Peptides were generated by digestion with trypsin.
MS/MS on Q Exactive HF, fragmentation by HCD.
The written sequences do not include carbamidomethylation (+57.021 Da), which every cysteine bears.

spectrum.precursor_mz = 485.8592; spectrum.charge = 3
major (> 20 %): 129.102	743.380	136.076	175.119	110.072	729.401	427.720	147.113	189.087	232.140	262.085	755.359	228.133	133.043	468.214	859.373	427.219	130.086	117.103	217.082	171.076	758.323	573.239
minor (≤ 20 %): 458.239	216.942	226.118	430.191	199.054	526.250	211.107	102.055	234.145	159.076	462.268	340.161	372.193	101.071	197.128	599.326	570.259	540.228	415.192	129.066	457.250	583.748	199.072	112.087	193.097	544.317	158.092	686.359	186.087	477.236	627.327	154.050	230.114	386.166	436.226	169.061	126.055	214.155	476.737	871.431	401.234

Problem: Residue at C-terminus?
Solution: Lysine (K)

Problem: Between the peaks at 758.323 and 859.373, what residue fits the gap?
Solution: Gap 101.050: threonine (T), residue mass 101.048.

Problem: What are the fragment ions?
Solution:
y1	147.113
y4	573.239
y6	758.323
y7	859.373
y7^2	430.191
y9^2	540.228
y10^2	583.748
y1-18	129.102
y1-17	130.086
a1	133.043
a2	262.085
Q immonium	101.071
E immonium	102.055
H immonium	110.072
Y immonium	136.076

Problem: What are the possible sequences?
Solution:
1. CESGYTGQHCEK | 0.99

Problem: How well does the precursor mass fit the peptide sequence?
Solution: Theory gives m/z 485.8591; the error is then +0.2 ppm.

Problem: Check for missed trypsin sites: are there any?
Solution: The peptide contains none.